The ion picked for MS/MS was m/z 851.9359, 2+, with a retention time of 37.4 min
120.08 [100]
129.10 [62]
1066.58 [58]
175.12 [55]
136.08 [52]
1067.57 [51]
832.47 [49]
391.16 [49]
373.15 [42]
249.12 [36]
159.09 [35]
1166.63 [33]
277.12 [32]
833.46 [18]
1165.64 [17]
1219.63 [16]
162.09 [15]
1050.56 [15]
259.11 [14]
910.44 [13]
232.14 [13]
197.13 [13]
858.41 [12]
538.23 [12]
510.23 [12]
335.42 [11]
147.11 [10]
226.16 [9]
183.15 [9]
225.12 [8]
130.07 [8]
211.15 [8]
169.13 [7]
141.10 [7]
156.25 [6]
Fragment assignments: 175.12 -> y1, 232.14 -> y2, 832.47 -> y7, 1066.58 -> y9, 1165.64 -> y10, 277.12 -> b2, 391.16 -> b3, 538.23 -> b4, 259.11 -> b2-H2O, 373.15 -> b3-H2O, 162.09 -> a1, 249.12 -> a2, 510.23 -> a4, 183.15 -> internal PL-CO, 211.15 -> internal PL, 120.08 -> immonium F, 136.08 -> immonium Y
Sequences that fit:
* (+26)-YSNFVSFPLYLNGR (good)
Monoisotopic mass: 1701.8515 Da; Precursor error: +3.4 ppm; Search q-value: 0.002; Protein match: Heat shock protein 75 kDa, mitochondrial (TRAP1, Q12931); Position in protein: 277-290; Protein's organism: Homo sapiens; Stretches of unproven order: Y1-S2, S6-F7, P8-N12

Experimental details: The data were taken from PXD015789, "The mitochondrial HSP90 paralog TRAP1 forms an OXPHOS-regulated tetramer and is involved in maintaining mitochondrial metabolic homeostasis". organism=Homo sapiens. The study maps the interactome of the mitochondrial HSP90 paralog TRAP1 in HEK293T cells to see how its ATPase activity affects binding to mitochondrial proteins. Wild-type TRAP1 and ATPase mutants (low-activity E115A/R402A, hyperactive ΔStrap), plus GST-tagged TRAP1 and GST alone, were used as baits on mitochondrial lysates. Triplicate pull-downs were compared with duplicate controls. Sample conditions: strain: HEK293T; material: mitochondrial lysate pull-down; treatment: bait: TRAP1 wild type. Digestion protease: trypsin. Instrument used: Q Exactive. Fragmentation used: HCD.